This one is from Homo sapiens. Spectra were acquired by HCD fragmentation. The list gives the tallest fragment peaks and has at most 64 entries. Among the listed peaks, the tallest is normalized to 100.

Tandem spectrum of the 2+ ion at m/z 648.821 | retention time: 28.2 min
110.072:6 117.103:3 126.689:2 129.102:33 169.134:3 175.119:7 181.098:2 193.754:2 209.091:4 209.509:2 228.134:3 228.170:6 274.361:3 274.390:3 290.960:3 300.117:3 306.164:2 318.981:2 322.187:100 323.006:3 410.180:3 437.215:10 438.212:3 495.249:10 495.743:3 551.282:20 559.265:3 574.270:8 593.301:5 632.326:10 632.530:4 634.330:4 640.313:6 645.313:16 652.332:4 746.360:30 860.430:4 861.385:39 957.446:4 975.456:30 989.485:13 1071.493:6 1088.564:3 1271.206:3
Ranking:
#1 [Gln->pyro-Glu]-QPVKDTAHDFR (confident, 99%)
Share of listed intensity explained: 76%
Bonds covered: 10 of 10
Protein match: E3 ubiquitin-protein ligase TRIM35 (TRIM35, Q9UPQ4)
Organism: Homo sapiens
Neutral mass: 1295.627 Da
Residues whose order the peaks leave open: none
Interpreted peaks:
110.072 6 immonium H
117.103 3 ?
126.689 2 ?
129.102 33 ?
169.134 3 ?
175.119 7 y1
181.098 2 a2
193.754 2 ?
209.091 4 b2
209.509 2 ?
228.134 3 ?
228.170 6 VK internal
274.361 3 ?
274.390 3 ?
290.960 3 ?
300.117 3 ?
306.164 2 ?
318.981 2 ?
322.187 100 y2
323.006 3 ?
410.180 3 ?
437.215 10 y3
438.212 3 ?
495.249 10 y8²⁺
495.743 3 ?
551.282 20 b5
559.265 3 ?
574.270 8 y4
593.301 5 y10²⁺
632.326 10 ?
632.530 4 ?
634.330 4 b6-H2O
640.313 6 prec-NH3²⁺
645.313 16 y5
652.332 4 b6
746.360 30 y6
860.430 4 b8
861.385 39 y7
957.446 4 b9-H2O
975.456 30 b9
989.485 13 y8
1071.493 6 ?
1088.564 3 y9
1271.206 3 ?